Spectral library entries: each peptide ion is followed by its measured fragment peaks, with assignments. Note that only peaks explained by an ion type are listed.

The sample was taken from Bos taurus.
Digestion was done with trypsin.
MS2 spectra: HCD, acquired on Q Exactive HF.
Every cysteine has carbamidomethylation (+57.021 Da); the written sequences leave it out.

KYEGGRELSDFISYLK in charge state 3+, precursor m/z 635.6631
147.113 100 y1 | 223.108 14 int. SY-CO
242.186 11 y2-H2O | 251.102 12 int. SY
260.196 61 y2 | 292.167 15 b2
421.211 11 b3 | 423.262 26 y3
510.294 38 y4 | 629.989 10 p-NH3(3+)
630.321 12 p-NH3(3+) M+1 | 732.855 10 b13-H2O(2+)
741.861 18 b13(2+) | 742.893 15 y13(2+)
770.443 23 y6 | 807.410 34 y14(2+)
888.946 41 y15(2+)
Confidence: 99%